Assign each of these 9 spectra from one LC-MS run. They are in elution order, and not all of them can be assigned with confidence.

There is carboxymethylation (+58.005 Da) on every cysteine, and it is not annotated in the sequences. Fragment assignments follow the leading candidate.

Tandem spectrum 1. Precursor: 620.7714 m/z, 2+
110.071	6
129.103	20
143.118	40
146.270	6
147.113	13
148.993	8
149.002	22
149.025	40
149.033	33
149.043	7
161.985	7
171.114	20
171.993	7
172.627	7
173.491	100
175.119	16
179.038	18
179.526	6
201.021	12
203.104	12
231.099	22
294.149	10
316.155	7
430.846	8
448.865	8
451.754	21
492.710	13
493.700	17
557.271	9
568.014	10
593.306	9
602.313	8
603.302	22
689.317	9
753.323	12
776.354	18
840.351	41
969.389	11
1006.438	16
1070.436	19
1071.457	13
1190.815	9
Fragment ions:
147.113,y_1 +K
294.149,y_2 +M(ox)
840.351,y_7
969.389,y_8 +E
1070.436,y_9 +T
171.114,b_2 +AV
129.103,y_1-18
689.317,y_6-64
1006.438,y_9-64
143.118,a_2
Peptide: AVTESSEQDM(ox)K
P(correct): 0.99
Molecular formula: C48H81N13O23S | Error: -0.5 ppm | Explained intensity: 28% | Cleavages seen: 5 of 10 | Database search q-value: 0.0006

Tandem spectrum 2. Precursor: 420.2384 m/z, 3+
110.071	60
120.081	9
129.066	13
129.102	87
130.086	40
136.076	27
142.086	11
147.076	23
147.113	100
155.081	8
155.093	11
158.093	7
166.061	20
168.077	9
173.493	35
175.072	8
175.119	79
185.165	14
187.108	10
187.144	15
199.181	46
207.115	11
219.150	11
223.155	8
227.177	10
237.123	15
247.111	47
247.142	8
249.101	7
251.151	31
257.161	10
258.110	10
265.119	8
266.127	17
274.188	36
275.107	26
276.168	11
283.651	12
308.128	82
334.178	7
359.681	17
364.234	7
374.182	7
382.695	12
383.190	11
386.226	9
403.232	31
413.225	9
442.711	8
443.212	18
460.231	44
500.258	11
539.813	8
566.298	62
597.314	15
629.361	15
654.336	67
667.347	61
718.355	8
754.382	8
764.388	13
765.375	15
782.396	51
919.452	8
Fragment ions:
175.119,y_1 +R
276.168,y_2 +T
413.225,y_3 +H
207.115,y_3(2+)
500.258,y_4 +S
597.314,y_5 +P
654.336,y_6 +G
782.396,y_7 +Q
919.452,y_8 +H
460.231,y_8(2+)
227.177,b_2 +LL
158.093,y_1-17
764.388,y_7-18
765.375,y_7-17
382.695,y_7-18(2+)
383.190,y_7-17(2+)
199.181,a_2
364.234,int. LIH
110.071,H immonium
Peptide: LLIHQGPSHTR
P(correct): 0.99
Molecular formula: C55H91N19O15 | Error: -0.7 ppm | Explained intensity: 32% | Cleavages seen: 9 of 10 | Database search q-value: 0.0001

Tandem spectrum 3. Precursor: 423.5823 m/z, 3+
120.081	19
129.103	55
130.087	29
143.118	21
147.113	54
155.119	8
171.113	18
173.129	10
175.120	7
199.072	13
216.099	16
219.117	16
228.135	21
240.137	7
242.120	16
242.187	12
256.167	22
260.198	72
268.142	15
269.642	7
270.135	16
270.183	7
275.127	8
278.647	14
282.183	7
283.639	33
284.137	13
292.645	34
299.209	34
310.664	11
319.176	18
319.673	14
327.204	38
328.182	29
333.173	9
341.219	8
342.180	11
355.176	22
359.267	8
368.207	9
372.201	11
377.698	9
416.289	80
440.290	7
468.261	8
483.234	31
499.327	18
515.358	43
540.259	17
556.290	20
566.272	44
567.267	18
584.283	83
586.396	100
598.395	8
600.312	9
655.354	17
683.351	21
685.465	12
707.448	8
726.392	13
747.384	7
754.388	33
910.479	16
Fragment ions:
147.113,y_1 +K
260.198,y_2 +I
359.267,y_3 +V
910.479,b_7
129.103,y_1-18
130.087,y_1-17
242.187,y_2-18
Peptide: EERELPRVIK
P(correct): 0.90
Molecular formula: C55H97N17O17 | Error: +0.2 ppm | Explained intensity: 17% | Cleavages seen: 3 of 9 | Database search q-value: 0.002

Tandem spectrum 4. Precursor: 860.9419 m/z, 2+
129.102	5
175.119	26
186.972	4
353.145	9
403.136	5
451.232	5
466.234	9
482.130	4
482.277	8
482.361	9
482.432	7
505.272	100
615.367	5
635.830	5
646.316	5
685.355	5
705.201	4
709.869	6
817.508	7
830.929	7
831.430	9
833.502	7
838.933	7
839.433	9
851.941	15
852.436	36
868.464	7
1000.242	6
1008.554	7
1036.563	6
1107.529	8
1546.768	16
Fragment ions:
175.119,y_1 +R
451.232,y_3 +FE
685.355,y_5 +PH
505.272,y_8(2+) +RPA
868.464,b_8
1036.563,b_10 +PA
635.830,b_12(2+) +PH
1546.768,b_14 +FE
1107.529,y_9-17
353.145,b_4-18
466.234,b_5-18
1008.554,a_10
851.941,parent-18(2+)
852.436,parent-17(2+)
482.277,int. IDRP
Peptide: (pyro)-QASTLIDRPAPHFER
P(correct): 0.90
Molecular formula: C76H117N23O23 | Error: -0.0 ppm | Explained intensity: 71% | Cleavages seen: 5 of 14 | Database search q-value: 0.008

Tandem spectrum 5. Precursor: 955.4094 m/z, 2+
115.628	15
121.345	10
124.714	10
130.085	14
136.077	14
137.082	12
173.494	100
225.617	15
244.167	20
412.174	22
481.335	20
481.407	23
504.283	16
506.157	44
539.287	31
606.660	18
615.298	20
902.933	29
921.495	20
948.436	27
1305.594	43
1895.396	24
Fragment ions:
948.436,y_8
1305.594,y_11 +DLE
506.157,b_4
130.085,y_1-17
Peptide: TCNEVDLENSADWEVK
P(correct): 0.60

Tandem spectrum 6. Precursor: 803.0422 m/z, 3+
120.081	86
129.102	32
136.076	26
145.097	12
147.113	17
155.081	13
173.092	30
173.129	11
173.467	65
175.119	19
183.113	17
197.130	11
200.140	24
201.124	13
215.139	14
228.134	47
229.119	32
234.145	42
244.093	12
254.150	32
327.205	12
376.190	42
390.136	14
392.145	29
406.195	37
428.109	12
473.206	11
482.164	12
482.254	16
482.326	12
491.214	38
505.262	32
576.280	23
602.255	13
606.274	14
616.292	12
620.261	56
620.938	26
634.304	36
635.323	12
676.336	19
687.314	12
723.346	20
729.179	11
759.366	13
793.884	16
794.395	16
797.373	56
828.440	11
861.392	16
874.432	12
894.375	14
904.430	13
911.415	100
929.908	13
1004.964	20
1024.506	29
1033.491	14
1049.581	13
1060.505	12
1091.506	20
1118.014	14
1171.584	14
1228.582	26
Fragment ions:
147.113,y_1 +K
234.145,y_2 +S
406.195,y_4 +GD
505.262,y_5 +V
634.304,y_6 +E
797.373,y_7 +Y
911.415,y_8 +N
1024.506,y_9 +I
1171.584,y_10 +F
1228.582,y_11 +G
1118.014,y_19(2+)
173.092,b_2 +AT
129.102,y_1-18
616.292,y_6-18
894.375,y_8-17
606.274,y_11-17(2+)
155.081,b_2-18
254.150,b_3-18
145.097,a_2
173.129,int. TV-28
183.113,int. TV-18
200.140,int. IN-28
201.124,int. TV
228.134,int. IN
229.119,int. VE
244.093,int. DQ
390.136,int. VEC
120.081,F immonium
136.076,Y immonium
Peptide: ATVECVKDQFGFINYEVGDSK
P(correct): 0.99
Molecular formula: C106H159N25O37S | Error: -0.1 ppm | Explained intensity: 56% | Cleavages seen: 11 of 20 | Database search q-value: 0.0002

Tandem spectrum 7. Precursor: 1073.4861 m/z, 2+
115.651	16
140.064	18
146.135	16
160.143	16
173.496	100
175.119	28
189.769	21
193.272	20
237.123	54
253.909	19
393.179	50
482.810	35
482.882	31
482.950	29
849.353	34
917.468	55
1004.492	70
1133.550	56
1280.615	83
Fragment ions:
175.119,y_1 +R
917.468,y_7
1004.492,y_8 +S
1133.550,y_9 +E
1280.615,y_10 +F
393.179,b_3 +TYQ
849.353,b_7-17
237.123,a_2
Peptide: TYQVCNVFESSQNNWLR
P(correct): 0.90
Molecular formula: C93H136N26O31S | Error: -0.4 ppm | Explained intensity: 57% | Cleavages seen: 6 of 16 | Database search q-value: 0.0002

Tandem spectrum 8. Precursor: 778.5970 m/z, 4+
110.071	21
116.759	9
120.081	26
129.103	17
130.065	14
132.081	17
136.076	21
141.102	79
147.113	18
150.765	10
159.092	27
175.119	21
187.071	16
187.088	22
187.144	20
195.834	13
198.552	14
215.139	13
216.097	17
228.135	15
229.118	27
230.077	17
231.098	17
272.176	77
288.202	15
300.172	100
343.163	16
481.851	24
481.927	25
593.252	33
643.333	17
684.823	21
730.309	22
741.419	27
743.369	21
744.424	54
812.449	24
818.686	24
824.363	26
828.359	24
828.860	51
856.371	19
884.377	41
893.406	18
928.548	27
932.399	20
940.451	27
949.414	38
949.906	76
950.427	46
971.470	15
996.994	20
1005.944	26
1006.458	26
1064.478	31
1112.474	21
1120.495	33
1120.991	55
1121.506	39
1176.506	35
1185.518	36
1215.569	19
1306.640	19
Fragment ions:
175.119,y_1 +R
593.252,y_4 +WAC
730.309,y_5 +H
940.451,y_7 +PL
343.163,y_8(3+) +S
684.823,y_11(2+) +HGF
828.359,y_14(2+) +GDD
949.414,y_16(2+) +NQ
1005.944,y_17(2+) +L
1120.495,y_19(2+) +ND
300.172,b_2 +LW
743.369,b_6
1176.506,y_20-17(2+)
932.399,b_16-17(2+)
272.176,a_2
110.071,H immonium
120.081,F immonium
159.092,W immonium
1120.991,y_19(2+) isotope
Peptide: LWLDNTENDLNQGDDHGFSPLHWACR
P(correct): 0.90
Molecular formula: C135H191N39O45S | Error: +0.4 ppm | Explained intensity: 37% | Cleavages seen: 12 of 25 | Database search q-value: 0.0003

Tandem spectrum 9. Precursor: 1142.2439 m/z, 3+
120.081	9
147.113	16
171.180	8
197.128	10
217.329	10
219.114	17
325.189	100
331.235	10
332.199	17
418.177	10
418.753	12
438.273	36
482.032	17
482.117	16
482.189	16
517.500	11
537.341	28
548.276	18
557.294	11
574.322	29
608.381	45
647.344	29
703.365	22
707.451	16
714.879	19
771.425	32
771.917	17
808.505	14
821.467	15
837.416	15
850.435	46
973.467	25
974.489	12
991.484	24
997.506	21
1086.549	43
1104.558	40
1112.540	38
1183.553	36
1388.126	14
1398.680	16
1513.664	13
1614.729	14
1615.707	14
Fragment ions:
147.113,y_1 +K
331.235,y_3 +AI
574.322,y_5 +NE
703.365,y_6 +E
850.435,y_7 +F
997.506,y_8 +F
1112.540,y_9 +D
1183.553,y_10 +A
1398.680,y_12 +SQ
1513.664,y_13 +D
1614.729,y_14 +T
219.114,b_2 +AF
332.199,b_3 +L
548.276,b_5 +SE
647.344,b_6 +V
991.484,b_9 +QDT
1104.558,b_10 +I
557.294,y_5-17
973.467,b_9-18
1086.549,b_10-18
197.128,int. PV
325.189,int. PVQ
438.273,int. IPVQ
537.341,int. PVQLV
608.381,int. PVQLVA
120.081,F immonium
Peptide: AFLSEVQDTIPVQLVAVTDSQADFFENEAIK
P(correct): 0.99
Molecular formula: C154H238N36O52 | Error: +0.4 ppm | Explained intensity: 73% | Cleavages seen: 17 of 30 | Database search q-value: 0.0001

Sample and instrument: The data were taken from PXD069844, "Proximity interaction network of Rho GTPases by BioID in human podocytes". The biological source of the sample is Homo sapiens. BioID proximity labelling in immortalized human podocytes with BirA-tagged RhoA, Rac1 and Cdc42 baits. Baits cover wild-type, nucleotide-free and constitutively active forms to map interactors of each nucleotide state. Doxycycline-induced BirA-Rho GTPase, 50 uM biotin 16 h, RIPA lysis, streptavidin pulldown, gel stacking band, trypsin digestion, nanoLC 3 h gradient, Orbitrap Fusion HCD, Mascot search. Proteolysis was carried out with trypsin. The peptides were measured on Orbitrap Fusion.